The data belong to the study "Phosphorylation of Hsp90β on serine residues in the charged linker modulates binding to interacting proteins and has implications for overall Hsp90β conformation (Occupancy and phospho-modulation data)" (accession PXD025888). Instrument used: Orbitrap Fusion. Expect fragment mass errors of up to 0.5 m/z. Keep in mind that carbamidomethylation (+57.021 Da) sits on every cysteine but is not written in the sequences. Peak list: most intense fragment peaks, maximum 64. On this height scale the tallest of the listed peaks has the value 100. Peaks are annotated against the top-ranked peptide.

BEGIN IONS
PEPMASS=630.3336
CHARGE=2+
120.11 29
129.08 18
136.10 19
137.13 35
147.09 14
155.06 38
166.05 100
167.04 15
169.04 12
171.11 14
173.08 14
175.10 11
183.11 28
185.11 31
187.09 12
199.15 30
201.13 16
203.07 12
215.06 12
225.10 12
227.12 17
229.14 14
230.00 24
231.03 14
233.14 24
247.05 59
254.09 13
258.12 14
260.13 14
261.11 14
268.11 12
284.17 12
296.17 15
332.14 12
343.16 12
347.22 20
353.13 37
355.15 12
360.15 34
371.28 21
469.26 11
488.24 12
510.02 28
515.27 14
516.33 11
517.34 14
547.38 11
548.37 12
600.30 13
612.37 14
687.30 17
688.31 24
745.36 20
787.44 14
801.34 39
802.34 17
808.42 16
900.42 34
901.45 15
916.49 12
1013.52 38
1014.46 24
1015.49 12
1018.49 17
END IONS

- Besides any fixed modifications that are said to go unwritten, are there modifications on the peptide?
  Yes. Modification entry: oxidation on M2 and a heavy SILAC label on K11.

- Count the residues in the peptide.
  The peptide is 11 residues long.

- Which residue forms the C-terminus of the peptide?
  K = lysine.

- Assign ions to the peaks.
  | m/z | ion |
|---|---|
| 155.06 | y1 |
| 254.09 | y2 |
| 355.15 | y3 |
| 469.26 | y4 |
| 600.30 | y5 |
| 687.30 | y6 |
| 801.34 | y7 |
| 900.42 | y8 |
| 1013.52 | y9 |
| 247.05 | b2 |
| 360.15 | b3 |
| 137.13 | y1-H2O |
| 229.14 | b2-H2O |
| 332.14 | a3 |
| 802.34 | y7+i |
| 901.45 | y8+i |
| 1014.46 | y9+i |

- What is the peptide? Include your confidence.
  VM(ox)LVNSMNTVK(+8)
Conf.: confident, 99%

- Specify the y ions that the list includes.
  y1, y2, y3, y4, y5, y6, y7, y8 and y9.

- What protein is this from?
  Vinculin (VCL, P18206), residues 189 to 199.

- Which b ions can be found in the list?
  b2 and b3.

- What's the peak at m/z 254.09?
  At m/z 254.09: y2, corresponding to the last 2 residues (VK), charge 1+.